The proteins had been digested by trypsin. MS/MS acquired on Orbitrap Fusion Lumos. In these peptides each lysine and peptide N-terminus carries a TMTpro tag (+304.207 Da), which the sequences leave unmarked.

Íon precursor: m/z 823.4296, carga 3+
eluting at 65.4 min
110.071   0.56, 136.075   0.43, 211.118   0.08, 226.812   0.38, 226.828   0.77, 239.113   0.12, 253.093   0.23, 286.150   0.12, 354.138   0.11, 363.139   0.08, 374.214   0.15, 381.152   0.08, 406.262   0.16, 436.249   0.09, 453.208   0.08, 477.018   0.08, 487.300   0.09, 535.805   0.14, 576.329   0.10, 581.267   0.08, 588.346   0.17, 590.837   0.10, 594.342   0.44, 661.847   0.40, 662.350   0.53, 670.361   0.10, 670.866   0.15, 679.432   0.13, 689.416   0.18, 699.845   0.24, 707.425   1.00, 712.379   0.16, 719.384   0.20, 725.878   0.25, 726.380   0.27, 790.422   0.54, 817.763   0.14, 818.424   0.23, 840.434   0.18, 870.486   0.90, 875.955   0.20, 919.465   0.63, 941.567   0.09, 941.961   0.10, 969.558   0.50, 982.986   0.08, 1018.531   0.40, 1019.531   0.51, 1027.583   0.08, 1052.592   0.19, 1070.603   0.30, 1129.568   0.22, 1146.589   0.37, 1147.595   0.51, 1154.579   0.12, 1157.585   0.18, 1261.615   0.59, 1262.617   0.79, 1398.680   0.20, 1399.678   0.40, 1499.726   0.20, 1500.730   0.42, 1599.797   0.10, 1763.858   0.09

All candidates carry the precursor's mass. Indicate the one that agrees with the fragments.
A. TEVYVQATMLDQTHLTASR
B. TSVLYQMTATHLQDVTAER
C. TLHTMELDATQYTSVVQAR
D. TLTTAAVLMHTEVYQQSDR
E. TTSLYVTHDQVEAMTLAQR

(E)

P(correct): 0.99
Peak identities: imm. H 110.071 | imm. Y 136.075 | internal TH-CO 211.118 | internal TH 239.113 | internal HD 253.093 | y2-NH3 286.150 | internal THD 354.138 | y3 374.214 | internal HDQ 381.152 | b1 406.262 | internal VTHD 453.208 | y4 487.300 | b3-H2O 576.329 | y5 588.346 | b3 594.342 | b9^2 661.847 | b9^2 13C 662.350 | a4 679.432 | b4-H2O 689.416 | y12^2 699.845 | b4 707.425 | y6 719.384 | b10^2 725.878 | b10^2 13C 726.380 | y7 790.422 | prec-NH3^3 817.763 | b5 870.486 | y8 919.465 | a6 941.567 | b6 969.558 | b15-NH3^2 982.986 | y9 1018.531 | y9 13C 1019.531 | b7-H2O 1052.592 | b7 1070.603 | y10-NH3 1129.568 | y10 1146.589 | b18^2 1147.595 | y11 1261.615 | y11 13C 1262.617 | y12 1398.680 | y13 1499.726